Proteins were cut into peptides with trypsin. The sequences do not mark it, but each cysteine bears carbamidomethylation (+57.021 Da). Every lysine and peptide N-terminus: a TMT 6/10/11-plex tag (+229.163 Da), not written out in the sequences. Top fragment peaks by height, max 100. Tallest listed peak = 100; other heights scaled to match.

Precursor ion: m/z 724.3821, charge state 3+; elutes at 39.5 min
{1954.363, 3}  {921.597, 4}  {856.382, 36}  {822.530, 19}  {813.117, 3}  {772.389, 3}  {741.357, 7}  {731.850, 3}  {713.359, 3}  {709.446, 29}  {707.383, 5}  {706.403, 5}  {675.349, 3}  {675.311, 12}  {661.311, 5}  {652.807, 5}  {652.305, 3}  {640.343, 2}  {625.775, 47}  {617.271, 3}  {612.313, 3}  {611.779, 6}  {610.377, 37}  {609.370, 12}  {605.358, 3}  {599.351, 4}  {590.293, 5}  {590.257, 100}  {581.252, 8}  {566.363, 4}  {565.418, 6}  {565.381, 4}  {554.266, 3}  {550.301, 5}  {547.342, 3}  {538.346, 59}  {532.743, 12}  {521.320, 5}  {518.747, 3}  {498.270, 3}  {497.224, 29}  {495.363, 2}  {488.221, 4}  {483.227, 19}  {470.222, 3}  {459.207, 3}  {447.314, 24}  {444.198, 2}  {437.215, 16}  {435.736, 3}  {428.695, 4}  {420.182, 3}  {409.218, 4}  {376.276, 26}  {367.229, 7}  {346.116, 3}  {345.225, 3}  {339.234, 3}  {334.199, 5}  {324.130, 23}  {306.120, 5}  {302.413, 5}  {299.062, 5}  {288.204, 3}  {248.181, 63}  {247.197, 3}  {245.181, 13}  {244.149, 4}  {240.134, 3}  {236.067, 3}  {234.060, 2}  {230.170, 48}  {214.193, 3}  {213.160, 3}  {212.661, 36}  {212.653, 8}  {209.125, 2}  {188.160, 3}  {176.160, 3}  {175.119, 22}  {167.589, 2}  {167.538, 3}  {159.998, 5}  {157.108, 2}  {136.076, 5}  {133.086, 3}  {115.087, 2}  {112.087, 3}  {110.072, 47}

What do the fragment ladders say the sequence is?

At charge 3+, a precursor m/z of 724.3821 gives a neutral mass of 2170.124 Da.

From the C-terminus, the y series, with water plus one proton (19.018) as its origin:
y1 376.276: +357.258 = K(+229.16)
y2 447.314: +71.038 = A
y3 610.377: +163.063 = Y
y4 709.446: +99.069 = V
y5 822.530: +113.084 = L/I
y6 921.597: +99.067 = V
Step from the last y ion to MH+: 1249.53 = residues left unassigned

b ions: N-terminus first, starting mass one proton (1.007):
b1 367.229: +366.222 = H with the terminal +229.16
b2 498.270: +131.041 = M
b3 612.313: +114.043 = N
b4 741.357: +129.044 = E
b5 856.382: +115.025 = D

b 856.382 plus y 921.597 differs from the neutral mass plus two protons by 394.16 = residues left unassigned

Result: HMNED[gap 394.16]VLVYAK, incomplete where a mass is shown. L = Leu or Ile.

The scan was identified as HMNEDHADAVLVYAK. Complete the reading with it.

The gap of 394.16 is HADA, calculated 394.160.
Whole peptide: calculated 2170.125 Da, measured 2170.124.

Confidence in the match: 0.99
Explained peaks:
376.276  y1
447.314  y2
610.377  y3
709.446  y4
822.530  y5
921.597  y6
367.229  b1
498.270  b2
612.313  b3
741.357  b4
856.382  b5
428.695  b5^2
497.224  b6^2
532.743  b7^2
590.257  b8^2
625.775  b9^2
675.311  b10^2
731.850  b11^2
707.383  y11-NH3^2
420.182  b5-NH3^2
488.221  b6-H2O^2
581.252  b8-H2O^2
339.234  a1
713.359  a4
213.160  VL internal
324.130  DHA internal
110.072  imm(H)
136.076  imm(Y)
230.170  tag ion